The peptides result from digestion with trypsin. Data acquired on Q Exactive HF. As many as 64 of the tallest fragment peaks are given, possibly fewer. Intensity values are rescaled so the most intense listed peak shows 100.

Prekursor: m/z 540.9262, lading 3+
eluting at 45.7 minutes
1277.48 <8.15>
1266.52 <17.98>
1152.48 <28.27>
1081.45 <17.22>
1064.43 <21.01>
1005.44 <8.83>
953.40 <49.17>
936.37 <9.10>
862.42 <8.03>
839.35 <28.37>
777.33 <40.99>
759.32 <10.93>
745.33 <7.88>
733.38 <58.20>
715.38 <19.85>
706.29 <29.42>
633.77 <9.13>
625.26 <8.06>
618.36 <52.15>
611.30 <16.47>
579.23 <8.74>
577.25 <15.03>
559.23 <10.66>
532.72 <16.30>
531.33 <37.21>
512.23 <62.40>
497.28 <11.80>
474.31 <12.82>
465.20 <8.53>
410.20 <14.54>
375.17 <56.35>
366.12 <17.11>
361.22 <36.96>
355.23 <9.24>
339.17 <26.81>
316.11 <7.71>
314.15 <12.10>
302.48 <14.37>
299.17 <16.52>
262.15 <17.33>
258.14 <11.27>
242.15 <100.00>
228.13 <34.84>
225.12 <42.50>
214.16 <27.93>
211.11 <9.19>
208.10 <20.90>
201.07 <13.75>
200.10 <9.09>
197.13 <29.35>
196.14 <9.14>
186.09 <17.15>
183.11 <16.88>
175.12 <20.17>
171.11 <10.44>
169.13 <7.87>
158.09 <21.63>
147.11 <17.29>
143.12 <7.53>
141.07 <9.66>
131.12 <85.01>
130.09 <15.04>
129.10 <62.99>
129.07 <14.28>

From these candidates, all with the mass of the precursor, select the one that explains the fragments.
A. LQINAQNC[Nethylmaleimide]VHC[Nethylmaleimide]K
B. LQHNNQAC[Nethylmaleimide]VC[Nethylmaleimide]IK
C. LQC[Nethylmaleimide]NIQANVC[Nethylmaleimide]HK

Final answer: A, LQINAQNC[Nethylmaleimide]VHC[Nethylmaleimide]K. The b and y ion matches total 12 for A, 2 for B and 4 for C.

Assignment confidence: high
Assignments:
  147.11 y1
  375.17 y2
  512.23 y3
  611.30 y4
  839.35 y5
  953.40 y6
  1081.45 y7
  1152.48 y8
  1266.52 y9
  633.77 y9++
  242.15 b2
  355.23 b3
  129.10 y1-H2O
  130.09 y1-NH3
  936.37 y6-NH3
  1064.43 y7-NH3
  532.72 y7-NH3++
  625.26 y9-NH3++
  225.12 b2-NH3
  214.16 a2
  299.17 int(INA)
  314.15 int(NAQ)
  579.23 int(NC[Nethylmaleimide]VH)